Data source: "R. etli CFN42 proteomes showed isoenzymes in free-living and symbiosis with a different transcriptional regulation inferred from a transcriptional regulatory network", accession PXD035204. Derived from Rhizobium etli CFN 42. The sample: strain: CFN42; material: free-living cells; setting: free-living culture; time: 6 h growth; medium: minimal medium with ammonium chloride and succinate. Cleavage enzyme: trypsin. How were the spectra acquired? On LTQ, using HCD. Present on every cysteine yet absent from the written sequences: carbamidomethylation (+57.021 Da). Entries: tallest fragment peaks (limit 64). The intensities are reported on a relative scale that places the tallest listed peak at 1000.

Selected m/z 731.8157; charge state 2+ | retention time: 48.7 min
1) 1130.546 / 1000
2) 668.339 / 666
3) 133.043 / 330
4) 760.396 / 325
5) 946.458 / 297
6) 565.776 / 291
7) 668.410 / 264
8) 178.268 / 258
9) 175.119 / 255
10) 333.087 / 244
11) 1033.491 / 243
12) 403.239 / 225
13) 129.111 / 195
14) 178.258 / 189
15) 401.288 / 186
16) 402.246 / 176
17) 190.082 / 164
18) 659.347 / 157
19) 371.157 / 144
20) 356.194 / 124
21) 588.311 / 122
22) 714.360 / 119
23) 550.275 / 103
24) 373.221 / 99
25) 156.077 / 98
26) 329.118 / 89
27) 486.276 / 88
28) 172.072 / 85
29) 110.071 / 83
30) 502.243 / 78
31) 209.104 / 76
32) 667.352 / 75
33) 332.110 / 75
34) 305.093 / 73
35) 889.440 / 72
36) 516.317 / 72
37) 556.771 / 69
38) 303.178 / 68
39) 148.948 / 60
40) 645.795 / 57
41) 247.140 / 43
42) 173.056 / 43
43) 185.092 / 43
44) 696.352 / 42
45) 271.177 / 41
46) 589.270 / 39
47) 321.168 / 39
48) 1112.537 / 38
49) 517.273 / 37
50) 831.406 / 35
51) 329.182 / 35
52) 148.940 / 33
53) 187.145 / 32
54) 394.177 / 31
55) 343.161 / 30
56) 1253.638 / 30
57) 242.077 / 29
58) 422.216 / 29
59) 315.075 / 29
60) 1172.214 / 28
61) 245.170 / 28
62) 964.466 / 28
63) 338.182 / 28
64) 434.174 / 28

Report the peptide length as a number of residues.
15 residues.

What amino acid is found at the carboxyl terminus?
R, that is, arginine.

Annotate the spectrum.
y12 (1130.546) | imm C(cam) (133.043) | y8 (760.396) | y10 (946.458) | y12(2+) (565.776) | y1 (175.119) | b3 (333.087) | y11 (1033.491) | y4 (402.246) | y7 (659.347) | int. PSGE (371.157) | y6 (588.311) | a3 (305.093) | y9 (889.440) | y12-H2O(2+) (556.771) | y3 (303.178) | y13(2+) (645.795) | b2 (173.056) | int. PS (185.092) | y12-H2O (1112.537) | y5 (517.273) | int. ADVG (343.161) | b3-H2O (315.075)

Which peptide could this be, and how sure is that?
DGCPSGETAADVGAR [very high, 99%]